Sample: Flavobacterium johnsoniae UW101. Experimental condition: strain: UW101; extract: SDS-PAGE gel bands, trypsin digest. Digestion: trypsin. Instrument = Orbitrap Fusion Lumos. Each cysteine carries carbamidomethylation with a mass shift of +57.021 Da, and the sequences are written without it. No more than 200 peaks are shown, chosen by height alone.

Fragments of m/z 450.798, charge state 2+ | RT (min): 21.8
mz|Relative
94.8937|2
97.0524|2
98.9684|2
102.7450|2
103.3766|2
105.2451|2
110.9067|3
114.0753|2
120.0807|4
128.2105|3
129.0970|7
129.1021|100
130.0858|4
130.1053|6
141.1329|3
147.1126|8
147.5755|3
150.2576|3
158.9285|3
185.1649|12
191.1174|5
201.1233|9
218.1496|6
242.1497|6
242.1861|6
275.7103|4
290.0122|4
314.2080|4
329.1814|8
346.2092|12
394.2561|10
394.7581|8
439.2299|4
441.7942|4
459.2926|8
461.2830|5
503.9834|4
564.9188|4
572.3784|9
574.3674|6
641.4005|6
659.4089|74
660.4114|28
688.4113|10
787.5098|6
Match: LKSLIQAK - near certain, 99%
Modifications: none | Calculated mass: 899.5804 Da | Explained intensity: 76% | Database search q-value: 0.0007 | From protein: DUF2911 domain-containing protein (Fjoh_2778, A5FG64) | Protein positions: 234-241 | Protein's organism: Flavobacterium johnsoniae | Measured neutral mass: 899.581 Da
Peaks accounted for: 147.11 (y1), 218.15 (y2), 346.21 (y3), 459.29 (y4), 572.38 (y5), 659.41 (y6), 787.51 (y7), 394.26 (y7(2+)), 242.19 (b2), 129.10 (y1-18), 130.09 (y1-17), 201.12 (y2-17), 329.18 (y3-17), 641.40 (y6-18), 441.79 (precursor-18(2+)), 242.15 (internal IQ), 314.21 (internal SLI), 130.11 (y1-18 iso1), 394.76 (y7(2+) iso1), 660.41 (y6 iso1)